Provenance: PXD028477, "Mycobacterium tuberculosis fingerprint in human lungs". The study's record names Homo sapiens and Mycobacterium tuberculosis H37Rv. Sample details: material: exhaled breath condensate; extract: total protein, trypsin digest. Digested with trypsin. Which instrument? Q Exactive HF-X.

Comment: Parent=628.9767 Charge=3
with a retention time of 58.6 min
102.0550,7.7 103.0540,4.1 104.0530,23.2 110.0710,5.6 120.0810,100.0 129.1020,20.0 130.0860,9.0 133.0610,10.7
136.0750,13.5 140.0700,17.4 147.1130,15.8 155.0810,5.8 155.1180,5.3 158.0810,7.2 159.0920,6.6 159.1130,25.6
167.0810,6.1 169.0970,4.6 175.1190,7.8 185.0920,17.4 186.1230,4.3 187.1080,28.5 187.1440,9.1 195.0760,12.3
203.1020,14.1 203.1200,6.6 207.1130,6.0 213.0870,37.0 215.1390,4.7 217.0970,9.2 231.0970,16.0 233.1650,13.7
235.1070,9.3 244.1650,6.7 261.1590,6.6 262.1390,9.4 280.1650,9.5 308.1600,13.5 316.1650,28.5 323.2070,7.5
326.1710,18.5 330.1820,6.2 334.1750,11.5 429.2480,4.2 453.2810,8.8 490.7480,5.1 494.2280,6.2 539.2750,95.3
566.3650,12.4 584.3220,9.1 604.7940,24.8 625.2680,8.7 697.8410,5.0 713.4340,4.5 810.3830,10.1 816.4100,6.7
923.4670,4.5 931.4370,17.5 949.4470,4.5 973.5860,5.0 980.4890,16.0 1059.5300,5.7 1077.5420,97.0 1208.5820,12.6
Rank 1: ETLFSVMPGLK(cam)MTMDK (90%)
Modifications: carbamidomethylation on K11; Elemental formula: C82H137N19O25S3; Monoisotopic mass: 1883.9195 Da; Mass error: -6.0 ppm; Share of listed intensity explained: 77%; Cleavages seen: 11 of 15; Protein: Inter-alpha-trypsin inhibitor heavy chain H4 (ITIH4, Q14624); Position in protein: 816-831; Residues the ladder does not order: E1-T2, L3-F4, S5-V6, T13-M14
Fragment annotation:
a1	102.0550
imm. M	104.0530
imm. F	120.0810
y1-H2O	129.1020
y1-NH3	130.0860
y1	147.1130
internal PG	155.0810
internal SV-CO	159.1130
internal SV-H2O	169.0970
internal SV	187.1080
internal TL-CO	187.1440
a2	203.1020
internal FS-CO	207.1130
b2-H2O	213.0870
internal TL	215.1390
internal FS-H2O	217.0970
b2	231.0970
internal LF-CO	233.1650
internal FS	235.1070
internal LF	261.1590
y2	262.1390
internal FSV-H2O	316.1650
b3-H2O	326.1710
internal FSV	334.1750
internal PGLK(cam)	453.2810
y8^2+	490.7480
y4	494.2280
y9^2+	539.2750
internal PGLK(cam)M	584.3220
y10^2+	604.7940
y5	625.2680
y12^2+	697.8410
y6	810.3830
y7	923.4670
y8	980.4890
y9-H2O	1059.5300
y9	1077.5420
y10	1208.5820